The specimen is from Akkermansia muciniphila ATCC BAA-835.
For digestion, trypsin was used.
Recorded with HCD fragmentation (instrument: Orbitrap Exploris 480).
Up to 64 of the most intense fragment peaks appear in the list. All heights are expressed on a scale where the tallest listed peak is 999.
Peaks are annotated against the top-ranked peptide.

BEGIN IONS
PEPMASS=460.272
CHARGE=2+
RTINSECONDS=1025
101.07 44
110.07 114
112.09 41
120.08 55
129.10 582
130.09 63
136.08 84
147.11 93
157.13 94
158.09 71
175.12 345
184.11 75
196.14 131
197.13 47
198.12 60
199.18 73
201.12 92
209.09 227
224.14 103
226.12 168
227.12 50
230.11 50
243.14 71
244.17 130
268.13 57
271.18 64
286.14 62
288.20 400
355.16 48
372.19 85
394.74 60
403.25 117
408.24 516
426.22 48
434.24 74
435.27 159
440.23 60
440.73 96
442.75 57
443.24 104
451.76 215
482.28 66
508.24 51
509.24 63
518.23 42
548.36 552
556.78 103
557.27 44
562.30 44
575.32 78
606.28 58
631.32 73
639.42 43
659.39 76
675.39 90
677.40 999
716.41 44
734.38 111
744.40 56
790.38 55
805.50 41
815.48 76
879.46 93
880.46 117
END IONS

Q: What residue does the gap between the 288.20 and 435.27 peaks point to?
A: Measured gap 147.07 versus residue mass 147.07: a match to phenylalanine (F).

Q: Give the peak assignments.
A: 175.12 = y1; 288.20 = y2; 435.27 = y3; 548.36 = y4; 677.40 = y5; 805.50 = y6; 403.25 = y6++; 243.14 = b2; 372.19 = b3; 158.09 = y1-NH3; 271.18 = y2-NH3; 659.39 = y5-H2O; 394.74 = y6-NH3++; 226.12 = b2-NH3; 355.16 = b3-NH3; 451.76 = parent-NH3++; 112.09 = immonium R-NH3; 120.08 = immonium F

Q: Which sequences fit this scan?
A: NKELFLR (confidence 0.99)

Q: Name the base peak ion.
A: mz=677.40; ion=y5; description=the last 5 residues (ELFLR), charge 1+

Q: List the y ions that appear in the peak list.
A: y1, y2, y3, y4, y5 and y6.